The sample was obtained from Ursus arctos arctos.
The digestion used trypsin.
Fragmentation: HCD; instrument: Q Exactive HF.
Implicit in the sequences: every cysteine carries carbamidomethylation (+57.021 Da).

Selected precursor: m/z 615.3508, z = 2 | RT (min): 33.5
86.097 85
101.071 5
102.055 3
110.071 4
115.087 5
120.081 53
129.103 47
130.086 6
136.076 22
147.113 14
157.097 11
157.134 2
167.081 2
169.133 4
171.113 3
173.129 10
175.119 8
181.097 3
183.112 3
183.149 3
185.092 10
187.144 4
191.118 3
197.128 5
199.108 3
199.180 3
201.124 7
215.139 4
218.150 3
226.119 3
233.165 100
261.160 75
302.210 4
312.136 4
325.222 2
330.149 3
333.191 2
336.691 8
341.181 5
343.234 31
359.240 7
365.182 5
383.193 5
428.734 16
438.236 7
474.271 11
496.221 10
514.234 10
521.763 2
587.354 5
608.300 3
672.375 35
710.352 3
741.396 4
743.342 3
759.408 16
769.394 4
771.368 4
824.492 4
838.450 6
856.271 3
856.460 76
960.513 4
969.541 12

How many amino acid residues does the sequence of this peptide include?
11 residues long.

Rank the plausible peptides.
1) FIIPSPTMPVK - confident

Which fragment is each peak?
a2 233.165 | imm L/I 86.097 | y8 856.460 | b2 261.160 | imm F 120.081 | y1-H2O 129.103 | y6 672.375 | y3 343.234 | y8(2+) 428.734 | y7 759.408 | y1 147.113 | y9 969.541 | y4 474.271 | int PS-CO 157.097 | int PS 185.092 | int PSPTM 514.234 | y6(2+) 336.691 | y1-NH3 130.086 | y8-H2O 838.450 | int PSPT 383.193 | int PV 197.128 | int PV-CO 169.133 | int PTM-H2O 312.136 | y7-H2O 741.396 | int PT 199.108 | int PTM 330.149 | int PT-H2O 181.097 | int PT-CO 171.113 | int PS-H2O 167.081 | y3-H2O 325.222

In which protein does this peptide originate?
Apolipoprotein B (APOB, A0A452SJS0, Ursus americanus), residues 912 to 922 (not unique: other genes encoding it, 1).

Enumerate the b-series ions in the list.
b2.

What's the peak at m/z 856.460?
m/z 856.460 is y8: the last 8 residues (PSPTMPVK), charge 1+.

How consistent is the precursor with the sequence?
theoretical_mz=615.3518; error=-1.6 ppm.